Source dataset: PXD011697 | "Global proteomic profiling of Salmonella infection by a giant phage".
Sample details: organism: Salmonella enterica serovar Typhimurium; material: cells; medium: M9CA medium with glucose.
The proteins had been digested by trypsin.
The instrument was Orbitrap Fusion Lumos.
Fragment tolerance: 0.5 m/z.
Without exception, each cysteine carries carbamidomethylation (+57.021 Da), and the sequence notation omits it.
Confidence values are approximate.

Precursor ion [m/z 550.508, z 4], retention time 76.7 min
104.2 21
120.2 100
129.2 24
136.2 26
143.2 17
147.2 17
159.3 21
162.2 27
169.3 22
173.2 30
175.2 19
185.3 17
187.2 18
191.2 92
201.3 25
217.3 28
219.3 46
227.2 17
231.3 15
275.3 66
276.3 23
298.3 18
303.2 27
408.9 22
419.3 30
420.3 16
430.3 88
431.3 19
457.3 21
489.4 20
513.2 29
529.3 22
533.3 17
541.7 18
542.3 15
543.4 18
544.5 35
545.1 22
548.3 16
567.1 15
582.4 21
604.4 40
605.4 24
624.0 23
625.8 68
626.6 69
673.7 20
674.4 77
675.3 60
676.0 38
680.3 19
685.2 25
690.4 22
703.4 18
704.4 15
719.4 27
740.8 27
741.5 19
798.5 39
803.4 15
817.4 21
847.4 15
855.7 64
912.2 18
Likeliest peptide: AFASLNDMVSWCHHLPGEK - 0.99
Formula: C97H143N27O28S2; Matched intensity: 43%; Cleavages seen: 13 of 18; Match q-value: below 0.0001; Neutral mass: 2198.003 Da; Order not fixed by the main ion series: A1-F2, A3-S4, M8-V9, P16-E18
Fragment matches: imm(M) at 104.2; imm(F) at 120.2; y1-H2O at 129.2; y1 at 147.2; imm(W) at 159.3; a2 at 191.2; b2-H2O at 201.3; b2 at 219.3; y4 at 430.3; y4 isotope at 431.3; y8²⁺ at 489.4; y5 at 543.4; y9²⁺ at 582.4; b6 at 604.4; y10²⁺ at 625.8; y6 at 680.3; b7 at 719.4; y12²⁺ at 740.8; y13²⁺ at 798.5; y7 at 817.4; y14²⁺ at 855.7; y15²⁺ at 912.2